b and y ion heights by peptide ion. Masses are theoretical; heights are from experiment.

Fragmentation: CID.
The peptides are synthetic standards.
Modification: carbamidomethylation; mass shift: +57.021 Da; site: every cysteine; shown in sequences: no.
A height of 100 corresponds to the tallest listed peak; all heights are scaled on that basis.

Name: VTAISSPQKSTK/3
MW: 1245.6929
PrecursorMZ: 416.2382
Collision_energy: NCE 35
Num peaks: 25
147.11 1 y1
168.10 1 y3^2
201.12 13 b2
232.15 1 y4^2
248.16 1 y2
272.16 1 b3
296.18 1 y5^2
335.19 1 y3
344.70 1 y6^2
385.24 1 b4
388.22 2 y7^2
431.74 8 y8^2
463.29 1 y4
472.28 1 b5
488.28 8 y9^2
500.28 1 b10^2
523.80 100 y10^2
550.80 1 b11^2
559.31 1 b6
574.32 23 y11^2
591.35 1 y5
656.36 1 b7
688.40 1 y6
775.43 1 y7
862.46 1 y8

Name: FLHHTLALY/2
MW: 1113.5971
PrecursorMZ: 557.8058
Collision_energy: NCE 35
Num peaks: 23
182.08 6 y1
261.16 1 b2
268.14 1 b4^2
295.17 8 y2
318.67 1 b5^2
359.20 1 y6^2
366.20 1 y3
375.21 1 b6^2
398.22 1 b3
410.73 8 b7^2
427.73 2 y7^2
467.27 100 b8^2
479.29 1 y4
484.27 1 y8^2
535.28 3 b4
580.33 1 y5
636.33 1 b5
717.39 2 y6
749.41 7 b6
820.45 17 b7
854.45 3 y7
933.53 14 b8
967.54 1 y8

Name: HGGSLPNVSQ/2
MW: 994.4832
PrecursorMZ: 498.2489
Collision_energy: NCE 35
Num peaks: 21
147.08 6 y1
195.09 1 b2
234.11 55 y2
252.11 1 b3
275.14 1 b6^2
332.16 1 b7^2
333.18 4 y3
339.14 1 b4
381.70 12 b8^2
425.21 12 b9^2
447.22 1 y4
452.23 30 b5
544.27 33 y5
549.28 1 b6
657.36 1 y6
663.32 6 b7
744.39 1 y7
762.39 100 b8
801.41 1 y8
849.42 39 b9
858.43 1 y9

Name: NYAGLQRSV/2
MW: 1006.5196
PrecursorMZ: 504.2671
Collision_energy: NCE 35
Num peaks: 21
205.12 5 y2
245.14 1 y4^2
278.11 47 b2
301.68 1 y5^2
330.20 1 y6^2
349.15 36 b3
361.22 15 y3
365.71 3 y7^2
402.21 5 b7^2
406.17 6 b4
445.73 26 b8^2
447.25 7 y8^2
489.28 28 y4
519.26 11 b5
602.36 11 y5
647.31 5 b6
659.38 66 y6
730.42 100 y7
803.42 10 b7
890.45 2 b8
893.48 1 y8

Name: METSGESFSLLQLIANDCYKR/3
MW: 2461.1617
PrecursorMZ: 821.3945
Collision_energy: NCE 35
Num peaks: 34
261.09 21 b2
303.21 1 y2
313.66 1 y4^2
362.14 10 b3
428.19 1 y6^2
449.17 4 b4
463.71 1 y7^2
466.28 1 y3
506.19 2 b5
520.25 1 y8^2
576.80 2 y9^2
626.31 2 y4
635.23 8 b6
640.82 5 y10^2
697.37 3 y11^2
753.91 7 y12^2
797.42 26 y13^2
855.38 4 y6
869.33 1 b8
914.47 83 y15^2
926.41 4 y7
956.37 1 b9
979.00 37 y16^2
1007.51 100 y17^2
1039.50 2 y8
1069.45 1 b10
1144.53 1 b20^2
1152.58 2 y9
1182.53 1 b11
1280.64 1 y10
1310.59 1 b12
1393.73 1 y11
1506.81 1 y12
1836.87 1 b17

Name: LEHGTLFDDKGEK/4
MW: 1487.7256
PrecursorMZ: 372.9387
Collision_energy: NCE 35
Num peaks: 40
138.58 1 y2^2
147.11 3 y1
167.09 1 y3^2
190.60 1 b3^2
219.11 1 b4^2
231.11 8 y6^3
231.14 8 y4^2
243.13 1 b2
269.63 1 b5^2
276.16 1 y2
280.14 10 y7^3
288.65 100 y5^2
317.83 2 y8^3
326.18 2 b6^2
333.18 6 y3
346.17 6 y6^2
351.51 1 y9^3
380.19 3 b3
386.19 4 b10^3
399.71 1 b7^2
405.20 1 b11^3
416.21 3 y11^3
419.70 13 y7^2
437.21 1 b4
448.21 24 b12^3
457.22 25 b8^2
459.22 22 y12^3
461.27 1 y4
476.24 8 y8^2
514.74 1 b9^2
538.26 2 b5
555.28 2 y10^2
576.30 1 y5
607.30 1 b11^2
651.35 4 b6
688.33 1 y12^2
691.33 1 y6
798.41 1 b7
838.39 1 y7
913.44 1 b8

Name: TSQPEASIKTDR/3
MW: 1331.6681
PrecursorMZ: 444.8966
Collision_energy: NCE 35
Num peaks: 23
175.12 1 y1
189.09 7 b2
260.15 1 y4^2
290.15 1 y2
316.69 1 y5^2
317.15 2 b3
360.21 2 y6^2
395.72 4 y7^2
414.20 1 b4
460.25 1 y8^2
508.77 100 y9^2
519.29 1 y4
522.27 1 b10^2
543.24 1 b5
572.80 51 y10^2
579.79 1 b11^2
614.28 1 b6
616.32 4 y11^2
632.37 1 y5
701.31 1 b7
719.40 1 y6
790.44 1 y7
814.39 1 b8